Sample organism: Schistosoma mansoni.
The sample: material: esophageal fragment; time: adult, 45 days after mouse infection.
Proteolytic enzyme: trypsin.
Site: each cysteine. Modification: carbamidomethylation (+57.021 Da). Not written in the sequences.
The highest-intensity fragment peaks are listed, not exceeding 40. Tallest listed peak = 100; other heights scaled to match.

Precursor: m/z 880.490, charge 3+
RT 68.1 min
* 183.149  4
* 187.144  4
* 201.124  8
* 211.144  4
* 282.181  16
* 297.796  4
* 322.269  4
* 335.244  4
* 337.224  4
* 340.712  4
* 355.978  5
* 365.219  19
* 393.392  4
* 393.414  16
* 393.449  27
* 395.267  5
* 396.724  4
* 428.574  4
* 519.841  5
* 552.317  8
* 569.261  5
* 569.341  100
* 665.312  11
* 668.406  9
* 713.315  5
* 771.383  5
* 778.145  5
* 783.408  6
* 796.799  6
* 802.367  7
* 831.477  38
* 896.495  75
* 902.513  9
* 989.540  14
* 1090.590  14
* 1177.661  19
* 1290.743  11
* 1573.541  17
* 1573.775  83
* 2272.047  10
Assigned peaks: y5 at 569.341 | y6 +V at 668.406 | y7 +Y at 831.477 | y8 +A at 902.513 | y9 +S at 989.540 | y10 +T at 1090.590 | b8 at 783.408 | b9 +L at 896.495 | b12 +PIA at 1177.661 | b13 +I at 1290.743 | y5-NH3 at 552.317 | internal-LP-CO at 183.149 | internal-IS at 201.124 | internal-LP at 211.144 | internal-ALP at 282.181 | internal-ALPI at 395.267
Peptide candidates:
* RANPVSSALPIAISTATSAYVPPSLR | 0.90
Modifications: none | Formula: C117H195N33O36 | Calculated monoisotopic mass: 2638.4442 Da | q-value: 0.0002 | Protein's organism: Schistosoma mansoni | Stretches of unproven order: R1-A8, P10-A12, S14-A16, P22-R26